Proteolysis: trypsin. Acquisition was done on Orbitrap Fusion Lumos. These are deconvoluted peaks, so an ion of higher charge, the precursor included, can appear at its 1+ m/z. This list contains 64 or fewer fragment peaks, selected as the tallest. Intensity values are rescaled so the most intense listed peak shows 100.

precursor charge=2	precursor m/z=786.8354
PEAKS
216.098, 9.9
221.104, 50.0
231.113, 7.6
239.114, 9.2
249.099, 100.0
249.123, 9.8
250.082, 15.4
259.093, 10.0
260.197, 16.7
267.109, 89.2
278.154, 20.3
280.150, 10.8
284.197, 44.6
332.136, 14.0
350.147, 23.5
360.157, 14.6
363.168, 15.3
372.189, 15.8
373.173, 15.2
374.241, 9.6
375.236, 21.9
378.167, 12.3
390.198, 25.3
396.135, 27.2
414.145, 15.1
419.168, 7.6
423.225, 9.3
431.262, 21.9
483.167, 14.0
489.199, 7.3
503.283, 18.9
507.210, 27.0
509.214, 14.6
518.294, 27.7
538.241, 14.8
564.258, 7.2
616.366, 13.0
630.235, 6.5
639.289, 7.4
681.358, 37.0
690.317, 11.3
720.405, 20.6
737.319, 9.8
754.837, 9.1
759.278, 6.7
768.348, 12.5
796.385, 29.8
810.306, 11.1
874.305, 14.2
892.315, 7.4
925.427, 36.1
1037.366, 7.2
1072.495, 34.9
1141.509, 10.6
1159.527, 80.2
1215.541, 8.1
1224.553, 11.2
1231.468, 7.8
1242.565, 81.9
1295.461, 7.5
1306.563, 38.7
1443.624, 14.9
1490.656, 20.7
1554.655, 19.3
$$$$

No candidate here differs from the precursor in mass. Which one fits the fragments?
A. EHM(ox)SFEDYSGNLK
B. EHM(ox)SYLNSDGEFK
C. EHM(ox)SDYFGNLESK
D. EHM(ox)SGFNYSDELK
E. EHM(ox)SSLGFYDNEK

Choice A, EHM(ox)SFEDYSGNLK. In terms of matched b and y ions, the counts are 14 for A, 7 for B, 6 for C, 7 for D and 7 for E.

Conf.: 99%
Fragment assignments: a2 239.114, b2-H2O 249.099, y2 260.197, b2 267.109, b3-CH4SO 350.147, int(SGNL) 372.189, y3 374.241, b3-H2O 396.135, b3 414.145, y4 431.262, b4-H2O 483.167, y5 518.294, b5-H2O 630.235, y6 681.358, parent-CH4SO++ 754.837, b6-H2O 759.278, y7 796.385, b7-H2O 874.305, b7 892.315, y8 925.427, b8-H2O 1037.366, y9 1072.495, y10-H2O 1141.509, y10 1159.527, y11-CH4SO 1242.565, b11-H2O 1295.461, y11 1306.563, y12 1443.624